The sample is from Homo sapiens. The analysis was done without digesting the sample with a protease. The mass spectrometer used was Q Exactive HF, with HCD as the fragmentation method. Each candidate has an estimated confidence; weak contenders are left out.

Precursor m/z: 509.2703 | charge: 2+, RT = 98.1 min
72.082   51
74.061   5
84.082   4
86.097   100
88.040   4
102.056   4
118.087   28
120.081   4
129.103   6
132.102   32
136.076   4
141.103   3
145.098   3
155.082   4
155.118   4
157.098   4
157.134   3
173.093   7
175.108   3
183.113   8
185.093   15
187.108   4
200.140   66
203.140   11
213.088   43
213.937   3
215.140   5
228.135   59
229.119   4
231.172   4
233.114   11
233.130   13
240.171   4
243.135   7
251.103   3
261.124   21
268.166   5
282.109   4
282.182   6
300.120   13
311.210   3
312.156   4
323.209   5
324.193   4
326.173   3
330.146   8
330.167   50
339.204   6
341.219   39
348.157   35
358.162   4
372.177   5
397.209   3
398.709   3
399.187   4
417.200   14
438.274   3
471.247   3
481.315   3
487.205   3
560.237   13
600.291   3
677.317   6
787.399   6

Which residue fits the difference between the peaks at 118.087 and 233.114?
The gap comes to 115.027. The residue that fits is aspartate (D), residue mass 115.027.

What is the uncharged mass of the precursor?
Evaluating 2 × (m/z − 1.00728) gives 1016.526 Da.

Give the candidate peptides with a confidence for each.
NLIPYSPDV (secure)

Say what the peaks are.
118.09 → y(1)
233.11 → y(2)
330.17 → y(3)
417.20 → y(4)
677.32 → y(6)
228.14 → b(2)
341.22 → b(3)
438.27 → b(4)
312.16 → y(3)-18
399.19 → y(4)-18
323.21 → b(3)-18
324.19 → b(3)-17
200.14 → a(2)
157.10 → int. SP-28
185.09 → int. SP
213.09 → int. PD
233.13 → int. PY-28
251.10 → int. YS
261.12 → int. PY
282.11 → int. SPD-18
300.12 → int. SPD
330.15 → int. PYS-18
348.16 → int. PYS
560.24 → int. PYSPD
72.08 → Imm-V
86.10 → Imm-L/I
88.04 → Imm-D
136.08 → Imm-Y

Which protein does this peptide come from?
ER membrane protein complex subunit 1 (EMC1, Q8N766), residues 894 to 902.

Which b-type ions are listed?
b2, b3 and b4.

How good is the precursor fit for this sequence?
m/z calculated: 509.2662. Resulting error: +8.0 ppm.

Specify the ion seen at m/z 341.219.
That's b(3) at m/z 341.219, in other words the first 3 residues (NLI), charge 1+.